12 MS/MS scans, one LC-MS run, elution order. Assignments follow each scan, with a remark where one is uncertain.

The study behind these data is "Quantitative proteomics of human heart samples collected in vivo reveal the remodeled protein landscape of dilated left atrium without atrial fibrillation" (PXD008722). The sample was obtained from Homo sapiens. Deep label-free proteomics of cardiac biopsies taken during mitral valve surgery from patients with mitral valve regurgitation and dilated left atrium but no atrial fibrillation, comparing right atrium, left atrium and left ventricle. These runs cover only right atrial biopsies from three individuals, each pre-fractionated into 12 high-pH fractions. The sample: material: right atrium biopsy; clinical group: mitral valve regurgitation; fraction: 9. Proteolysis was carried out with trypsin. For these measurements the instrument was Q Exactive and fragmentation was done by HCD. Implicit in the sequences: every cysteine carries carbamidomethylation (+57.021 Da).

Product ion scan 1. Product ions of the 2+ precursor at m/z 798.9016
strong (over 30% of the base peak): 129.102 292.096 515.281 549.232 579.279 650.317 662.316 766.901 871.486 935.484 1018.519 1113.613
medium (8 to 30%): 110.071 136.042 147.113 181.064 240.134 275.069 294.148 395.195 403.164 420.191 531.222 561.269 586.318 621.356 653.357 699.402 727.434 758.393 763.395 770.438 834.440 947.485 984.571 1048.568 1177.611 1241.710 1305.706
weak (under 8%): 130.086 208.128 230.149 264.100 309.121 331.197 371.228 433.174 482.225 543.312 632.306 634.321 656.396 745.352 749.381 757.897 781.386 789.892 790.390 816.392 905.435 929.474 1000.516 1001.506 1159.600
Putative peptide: M[+31.9898]QKEITALAPSTM[+15.9949]K
Chance of being right: 0.85
Annotation: y1 (147.113), y2 (294.148), y3 (395.195), y4 (482.225), y5 (579.279), y6 (650.317), y7 (763.395), y8 (834.440), y9 (935.484), y10 (1048.568), y11 (1177.611), y12 (1305.706), y12^2 (653.357), b2 (292.096), b3 (420.191), b4 (549.232), b5 (662.316), b8 (947.485), b9 (1018.519), y1-18 (129.102), y1-17 (130.086), y2-64 (230.149), y3-64 (331.197), y5-64 (515.281), y5-18 (561.269), y6-64 (586.318), y6-18 (632.306), y7-64 (699.402), y8-64 (770.438), y9-64 (871.486), y10-64 (984.571), y11-64 (1113.613), y11-18 (1159.600), y12-64 (1241.710), y12-64^2 (621.356), b2-17 (275.069), b3-17 (403.164), b4-18 (531.222), b6-18 (745.352), b7-18 (816.392), b8-18 (929.474), b9-18 (1000.516), a1 (136.042), a2 (264.100), a5 (634.321), prec-64^2 (766.901), prec-18^2 (789.892), prec-17^2 (790.390), internal KEI (371.228), internal PSTM[+15.9949] (433.174)

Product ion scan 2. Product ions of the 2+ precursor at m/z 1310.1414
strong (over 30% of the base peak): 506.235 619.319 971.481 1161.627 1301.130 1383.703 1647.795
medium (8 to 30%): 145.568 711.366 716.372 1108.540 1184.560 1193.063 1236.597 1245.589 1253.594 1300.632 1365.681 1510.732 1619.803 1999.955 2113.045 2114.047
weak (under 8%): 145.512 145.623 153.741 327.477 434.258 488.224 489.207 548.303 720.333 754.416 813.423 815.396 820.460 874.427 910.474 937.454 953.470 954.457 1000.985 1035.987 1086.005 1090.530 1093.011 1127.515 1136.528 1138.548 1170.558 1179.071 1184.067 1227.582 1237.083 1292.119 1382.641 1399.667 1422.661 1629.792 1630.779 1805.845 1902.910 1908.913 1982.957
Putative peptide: RSFDIPPPPMDEKHPYYNSISK selected as M+1
Chance of being right: 0.99
Annotation: y4 (434.258), y5 (548.303), y6 (711.366), y7 (874.427), y8 (971.481), y9 (1108.540), y11 (1365.681), y15 (1805.845), y16 (1902.910), y17 (1999.955), y18 (2113.045), b4 (506.235), b5 (619.319), b6 (716.372), b7 (813.423), b8 (910.474), b11 (1253.594), b12 (1382.641), b13 (1510.732), b14 (1647.795), b16^2 (954.457), b17^2 (1035.987), b18^2 (1093.011), b19^2 (1136.528), b20^2 (1193.063), y8-18 (953.470), y9-18 (1090.530), y20-18^2 (1179.071), b4-18 (488.224), b4-17 (489.207), b14-18 (1629.792), b14-17 (1630.779), b14-18^2 (815.396), b19-18^2 (1127.515), b20-18^2 (1184.067), b20-17^2 (1184.560), b21-18^2 (1227.582), a14 (1619.803), prec-18^2 (1300.632), prec-17^2 (1301.130), y18 13C (2114.047)

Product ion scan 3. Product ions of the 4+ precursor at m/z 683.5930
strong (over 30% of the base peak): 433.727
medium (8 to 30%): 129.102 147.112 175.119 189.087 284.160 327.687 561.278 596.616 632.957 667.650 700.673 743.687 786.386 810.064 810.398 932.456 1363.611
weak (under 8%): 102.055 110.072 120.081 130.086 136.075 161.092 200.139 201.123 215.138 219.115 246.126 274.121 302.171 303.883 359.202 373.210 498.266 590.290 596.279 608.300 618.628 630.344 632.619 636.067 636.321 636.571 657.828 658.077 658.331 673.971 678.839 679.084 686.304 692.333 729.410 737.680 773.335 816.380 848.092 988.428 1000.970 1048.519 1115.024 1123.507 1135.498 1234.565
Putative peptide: TSLAKEVFGDTLNESRDPDRPPER selected as M+2
Chance of being right: 0.99
Annotation: y1 (175.119), y4 (498.266), y5^2 (327.687), y7^2 (433.727), y14^3 (561.278), y16^3 (618.628), y17^2 (1000.970), y17^3 (667.650), y18^3 (700.673), y19^2 (1115.024), y19^3 (743.687), y20^3 (786.386), y21^3 (810.064), y22^4 (636.067), y23^4 (657.828), b2 (189.087), b3 (302.171), b4 (373.210), b6 (630.344), b7 (729.410), b10 (1048.519), b17^2 (932.456), b3-18 (284.160), a2 (161.092), prec-17^4 (678.839), internal AK (200.139), internal SL (201.123), internal TL (215.138), internal PDRPPE (692.333), imm(E) (102.055), imm(F) (120.081), y22^4 13C (636.321), y22^4 13C2 (636.571), y23^4 13C (658.077), y23^4 13C2 (658.331), prec-17^4 13C (679.084), y21^3 13C (810.398)

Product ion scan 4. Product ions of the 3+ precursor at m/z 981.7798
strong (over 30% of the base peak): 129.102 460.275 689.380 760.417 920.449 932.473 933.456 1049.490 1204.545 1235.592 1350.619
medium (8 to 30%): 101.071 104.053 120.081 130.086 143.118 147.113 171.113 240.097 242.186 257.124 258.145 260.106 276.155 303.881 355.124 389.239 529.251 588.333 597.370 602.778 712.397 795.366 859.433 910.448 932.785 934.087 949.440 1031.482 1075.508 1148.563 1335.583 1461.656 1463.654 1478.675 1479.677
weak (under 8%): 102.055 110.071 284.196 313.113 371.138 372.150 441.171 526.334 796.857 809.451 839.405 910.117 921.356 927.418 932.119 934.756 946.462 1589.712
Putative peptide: AVIKNADM[+15.9949]SEEMQQDSVECATQALEK selected as M+2
Chance of being right: 0.99
Annotation: y1 (147.113), y2 (276.155), y3 (389.239), y4 (460.275), y5 (588.333), y6 (689.380), y7 (760.417), y8 (920.449), y9 (1049.490), y10 (1148.563), y11 (1235.592), y12 (1350.619), y13 (1478.675), b2 (171.113), b3 (284.196), b5 (526.334), b6 (597.370), b7 (712.397), b8 (859.433), b9 (946.462), b10 (1075.508), b11 (1204.545), b11^2 (602.778), b12 (1335.583), b13 (1463.654), y1-18 (129.102), y1-17 (130.086), y2-18 (258.145), y9-18 (1031.482), y13-17 (1461.656), y14-17 (1589.712), b10-18^2 (529.251), a2 (143.118), internal IK (242.186), internal QQ (257.124), internal MQ (260.106), internal QQD (372.150), imm(Q) (101.071), imm(E) (102.055), imm(M) (104.053), y13 13C (1479.677)

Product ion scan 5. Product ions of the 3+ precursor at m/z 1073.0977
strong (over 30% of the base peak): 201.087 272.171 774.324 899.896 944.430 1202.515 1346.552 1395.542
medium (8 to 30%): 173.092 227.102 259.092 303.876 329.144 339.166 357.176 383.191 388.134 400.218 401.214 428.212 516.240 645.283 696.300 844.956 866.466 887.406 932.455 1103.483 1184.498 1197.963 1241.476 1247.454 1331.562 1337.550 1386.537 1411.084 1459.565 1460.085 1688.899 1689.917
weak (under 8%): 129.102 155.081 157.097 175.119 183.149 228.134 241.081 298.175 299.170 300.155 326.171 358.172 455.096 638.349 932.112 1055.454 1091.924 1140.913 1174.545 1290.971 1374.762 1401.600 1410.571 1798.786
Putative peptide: AEVGAPLSPDHS[+79.9663]EEEEEEEEGLEEDEPR
Chance of being right: 0.85
Annotation: y1 (175.119), y2 (272.171), y3 (401.214), y4 (516.240), y5 (645.283), y6 (774.324), y7 (887.406), y8 (944.430), y10 (1202.515), y11 (1331.562), y18^2 (1140.913), y23^2 (1395.542), y25^2 (1459.565), b2 (201.087), b3 (300.155), b4 (357.176), b5 (428.212), b7 (638.349), y9-18 (1055.454), y10-18 (1184.498), y18-98^2 (1091.924), y20-98^2 (1197.963), y21-98^2 (1241.476), y23-98^2 (1346.552), y23-18^2 (1386.537), y25-98^2 (1410.571), b4-18 (339.166), a2 (173.092), a5 (400.218), internal VG-28 (129.102), internal VG (157.097), internal EP (227.102), internal VGA (228.134), internal EE-18 (241.081), internal EE (259.092), internal PLS (298.175), internal EEE (388.134), y25-98^2 13C (1411.084)

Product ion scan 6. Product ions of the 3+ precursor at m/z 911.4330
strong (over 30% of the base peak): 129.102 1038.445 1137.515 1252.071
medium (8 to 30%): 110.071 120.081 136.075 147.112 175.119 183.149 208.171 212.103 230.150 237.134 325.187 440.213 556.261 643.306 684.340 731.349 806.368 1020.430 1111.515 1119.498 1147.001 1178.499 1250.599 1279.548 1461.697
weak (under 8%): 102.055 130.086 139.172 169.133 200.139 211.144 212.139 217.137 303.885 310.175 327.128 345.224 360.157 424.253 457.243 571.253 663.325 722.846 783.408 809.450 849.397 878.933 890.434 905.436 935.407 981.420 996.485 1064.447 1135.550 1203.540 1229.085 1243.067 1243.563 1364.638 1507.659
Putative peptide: TKPIW[+15.9949]TRNPDDITNEEYGEFYK
Chance of being right: 0.60
Not ruled out: TKPIWTRNP[+15.9949]DDITNEEYGEFYK (0.05)
Same sequence; the site is what is uncertain.
Annotation, taking the likeliest candidate: y1 (147.112), y2 (310.175), y3 (457.243), y5 (643.306), y6 (806.368), y7 (935.407), y8 (1064.447), y9 (1178.499), y10 (1279.548), y12 (1507.659), y18^2 (1147.001), y19^2 (1203.540), y20^2 (1252.071), b2 (230.150), y1-18 (129.102), y1-17 (130.086), y3-17 (440.213), y20-18^2 (1243.067), y20-17^2 (1243.563), b2-18 (212.139), b15-18^2 (890.434), prec-18^3 (905.436), internal NPD (327.128), imm(E) (102.055), imm(F) (120.081), imm(Y) (136.075)

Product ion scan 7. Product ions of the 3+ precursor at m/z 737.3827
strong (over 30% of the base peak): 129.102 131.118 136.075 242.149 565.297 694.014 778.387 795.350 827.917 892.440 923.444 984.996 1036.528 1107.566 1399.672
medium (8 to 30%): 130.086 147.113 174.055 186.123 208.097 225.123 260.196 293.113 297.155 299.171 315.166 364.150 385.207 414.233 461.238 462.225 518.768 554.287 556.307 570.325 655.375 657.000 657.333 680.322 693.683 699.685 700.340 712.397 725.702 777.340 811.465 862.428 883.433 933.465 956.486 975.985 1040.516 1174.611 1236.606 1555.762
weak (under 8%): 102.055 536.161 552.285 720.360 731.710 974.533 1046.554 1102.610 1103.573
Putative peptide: LQGKEVGVYEALKDDSW[+31.9898]LK
Chance of being right: 0.90
Annotation: y1 (147.113), y2 (260.196), y4 (565.297), y5 (680.322), y6 (795.350), y7 (923.444), y7^2 (462.225), y8 (1036.528), y8^2 (518.768), y9 (1107.566), y9^2 (554.287), y10 (1236.606), y11 (1399.672), y11^2 (700.340), y13 (1555.762), y13^2 (778.387), y14^2 (827.917), y15^2 (892.440), y16^2 (956.486), y17^2 (984.996), y17^3 (657.000), y18^3 (699.685), b2 (242.149), b3 (299.171), b5 (556.307), b6 (655.375), b7 (712.397), b8 (811.465), b9 (974.533), b10 (1103.573), b10^2 (552.285), b11 (1174.611), y1-18 (129.102), y1-17 (130.086), y3-17 (461.238), y6-18 (777.340), y15-18^2 (883.433), y18-17^2 (1040.516), b2-17 (225.123), prec-17^3 (731.710), internal GK (186.123), internal YE (293.113), internal GKE-18 (297.155), internal GKE (315.166), internal YEA (364.150), internal EVGV (385.207), internal GKEV (414.233), internal DDSW[+31.9898] (536.161), imm(E) (102.055), imm(Y) (136.075), y17^3 13C (657.333)

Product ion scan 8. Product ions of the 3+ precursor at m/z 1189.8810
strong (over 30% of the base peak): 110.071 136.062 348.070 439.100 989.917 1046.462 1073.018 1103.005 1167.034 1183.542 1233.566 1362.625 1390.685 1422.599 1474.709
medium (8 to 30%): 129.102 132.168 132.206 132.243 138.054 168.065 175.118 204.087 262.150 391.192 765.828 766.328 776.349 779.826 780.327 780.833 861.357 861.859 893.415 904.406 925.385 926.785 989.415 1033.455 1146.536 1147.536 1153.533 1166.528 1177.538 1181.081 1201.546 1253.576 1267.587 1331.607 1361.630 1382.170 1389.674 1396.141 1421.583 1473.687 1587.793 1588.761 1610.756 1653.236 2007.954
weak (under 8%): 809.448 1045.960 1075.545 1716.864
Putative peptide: LMAEREYGSCSHHYQQLLQSLEQGAQEESR selected as M+3
Chance of being right: 0.80
Not ruled out: LMAEREYGSCSHHYQQ[+0.9840]LLQSLEQGAQEESR selected as M+2 (0.20)
The extra dalton could be deamidation or an isotope peak.
Annotation, taking the likeliest candidate: y1 (175.118), y2 (262.150), y3 (391.192), y7 (776.349), y8 (904.406), y9 (1033.455), y10 (1146.536), y11 (1233.566), y12 (1361.630), y13 (1474.709), y14 (1587.793), b7 (893.415), b12 (1421.583), b13^2 (779.826), b14^2 (861.357), b15^2 (925.385), b16^2 (989.415), b17^2 (1045.960), b19^2 (1166.528), imm(H) (110.071), b13^2 13C (780.327), b13^2 13C2 (780.833), b14^2 13C (861.859), b16^2 13C (989.917), b17^2 13C (1046.462), y10 13C (1147.536), b19^2 13C (1167.034), y12 13C (1362.625), b12 13C (1422.599)

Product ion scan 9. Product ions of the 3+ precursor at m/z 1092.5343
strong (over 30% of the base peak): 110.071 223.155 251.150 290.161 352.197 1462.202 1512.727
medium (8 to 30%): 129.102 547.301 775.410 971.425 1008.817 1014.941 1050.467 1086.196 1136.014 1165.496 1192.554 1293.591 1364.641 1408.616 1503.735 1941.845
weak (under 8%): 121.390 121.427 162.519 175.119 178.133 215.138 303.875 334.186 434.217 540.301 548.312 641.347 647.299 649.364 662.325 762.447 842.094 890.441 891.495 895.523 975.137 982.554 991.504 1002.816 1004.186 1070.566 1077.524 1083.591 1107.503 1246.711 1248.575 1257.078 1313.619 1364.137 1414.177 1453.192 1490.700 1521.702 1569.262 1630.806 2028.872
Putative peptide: HLTPVTLELGGKSPCYIDKDCDLDIVCR selected as M+1
Chance of being right: 0.99
Annotation: y1 (175.119), y3 (434.217), y4 (547.301), y5 (662.325), y6 (775.410), y7 (890.441), y8 (1050.467), y9 (1165.496), y10 (1293.591), y10^2 (647.299), y11 (1408.616), y12 (1521.702), y15 (1941.845), y15^2 (971.425), y16 (2028.872), y16^2 (1014.941), y18^2 (1107.503), y19^2 (1136.014), y20^2 (1192.554), y21^2 (1257.078), y22^2 (1313.619), y23^2 (1364.137), y25^2 (1462.202), y25^3 (975.137), y26^2 (1512.727), y26^3 (1008.817), y27^2 (1569.262), b2 (251.150), b3 (352.197), b5 (548.312), b6 (649.364), b7 (762.447), b8 (891.495), b12 (1246.711), b18^2 (991.504), b24^2 (1364.641), y25-18^2 (1453.192), b3-18 (334.186), a2 (223.155), prec-18^3 (1086.196), internal LT (215.138), internal PVTLE (540.301), imm(H) (110.071)

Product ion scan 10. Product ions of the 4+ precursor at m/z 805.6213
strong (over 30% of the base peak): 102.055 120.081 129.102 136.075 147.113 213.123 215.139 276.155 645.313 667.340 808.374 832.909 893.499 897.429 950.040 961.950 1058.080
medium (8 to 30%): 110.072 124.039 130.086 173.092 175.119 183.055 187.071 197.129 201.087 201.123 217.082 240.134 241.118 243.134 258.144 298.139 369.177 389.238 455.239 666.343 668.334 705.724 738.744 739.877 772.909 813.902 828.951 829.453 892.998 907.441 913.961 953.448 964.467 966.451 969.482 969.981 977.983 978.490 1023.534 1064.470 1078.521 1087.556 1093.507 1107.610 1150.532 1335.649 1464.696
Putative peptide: AFVHW[+3.9949]YVGEGM[+15.9949]EEGEFSEAREDLAALEK
Chance of being right: 0.90
Annotation: y1 (147.113), y2 (276.155), y3 (389.238), y12^2 (666.343), y13^2 (739.877), y15^2 (832.909), y16^2 (897.429), y17^2 (961.950), b4 (455.239), b5 (645.313), b6 (808.374), b7 (907.441), b8 (964.467), b9 (1093.507), b10 (1150.532), y1-18 (129.102), y1-17 (130.086), y2-18 (258.144), internal EA-28 (173.092), internal GE (187.071), internal EA (201.087), internal LE-28 (215.139), internal SE (217.082), internal LE (243.134), imm(E) (102.055), imm(H) (110.072), imm(F) (120.081), imm(Y) (136.075)

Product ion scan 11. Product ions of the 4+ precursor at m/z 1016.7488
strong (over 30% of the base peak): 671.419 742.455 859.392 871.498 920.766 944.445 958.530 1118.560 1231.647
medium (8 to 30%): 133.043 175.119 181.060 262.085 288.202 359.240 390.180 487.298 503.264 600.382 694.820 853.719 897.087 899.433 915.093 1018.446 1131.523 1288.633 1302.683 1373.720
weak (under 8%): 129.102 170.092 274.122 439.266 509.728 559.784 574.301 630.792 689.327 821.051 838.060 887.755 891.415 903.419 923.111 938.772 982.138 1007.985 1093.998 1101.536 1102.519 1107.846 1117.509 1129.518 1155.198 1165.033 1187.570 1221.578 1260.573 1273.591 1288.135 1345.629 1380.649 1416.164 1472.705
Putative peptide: NM[+15.9949]KLADDVDLEQVANETHGHVGADLAALCSEAALQAIR selected as M+2
Chance of being right: 0.99
Annotation: y1 (175.119), y2 (288.202), y3 (359.240), y4 (487.298), y5 (600.382), y6 (671.419), y7 (742.455), y8 (871.498), y9 (958.530), y10 (1118.560), y10^2 (559.784), y11 (1231.647), y12 (1302.683), y13 (1373.720), y25^2 (1288.135), b2 (262.085), b3 (390.180), b4 (503.264), b5 (574.301), b6 (689.327), b8 (903.419), b9 (1018.446), b9^2 (509.728), b10 (1131.523), b11 (1260.573), b11^2 (630.792), b12^2 (694.820), b20^2 (1117.509), b23^3 (821.051), b24^3 (859.392), b25^3 (897.087), b26^2 (1380.649), b26^3 (920.766), b27^2 (1416.164), b27^3 (944.445), b28^2 (1472.705), b28^3 (982.138), y10-17 (1101.536), b4-64 (439.266), internal LC (274.122), imm(C(cam)) (133.043), y25^2 13C (1288.633)

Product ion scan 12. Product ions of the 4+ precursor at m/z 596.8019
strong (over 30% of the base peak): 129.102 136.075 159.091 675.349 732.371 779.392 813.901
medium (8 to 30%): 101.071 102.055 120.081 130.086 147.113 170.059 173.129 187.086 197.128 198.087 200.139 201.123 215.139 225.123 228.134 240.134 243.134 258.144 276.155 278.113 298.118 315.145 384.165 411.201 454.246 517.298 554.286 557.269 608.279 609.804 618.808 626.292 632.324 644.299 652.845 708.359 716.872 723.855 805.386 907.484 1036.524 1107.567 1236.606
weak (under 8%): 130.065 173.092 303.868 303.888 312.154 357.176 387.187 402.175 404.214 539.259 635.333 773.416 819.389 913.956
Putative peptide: ELWQSIYNLEAEKFDLQEK selected as M+1
Chance of being right: 0.99
Annotation: y1 (147.113), y2 (276.155), y3 (404.214), y4 (517.298), y5 (632.324), y6 (779.392), y7 (907.484), y7^2 (454.246), y8 (1036.524), y9 (1107.567), y9^2 (554.286), y10 (1236.606), y10^2 (618.808), y11^2 (675.349), y12^2 (732.371), y13^2 (813.901), y15^2 (913.956), b2 (243.134), b4 (557.269), b5 (644.299), y1-18 (129.102), y1-17 (130.086), y2-18 (258.144), y3-17 (387.187), y10-18^2 (609.804), y12-17^2 (723.855), y13-17^2 (805.386), b2-18 (225.123), b3-18 (411.201), b4-18 (539.259), b5-18 (626.292), a1 (102.055), a2 (215.139), internal SI-28 (173.129), internal NL-28 (200.139), internal SI (201.123), internal NL (228.134), internal YN (278.113), internal WQ (315.145), internal NLE (357.176), internal WQS-18 (384.165), internal WQS (402.175), imm(Q) (101.071), imm(F) (120.081), imm(Y) (136.075), imm(W) (159.091)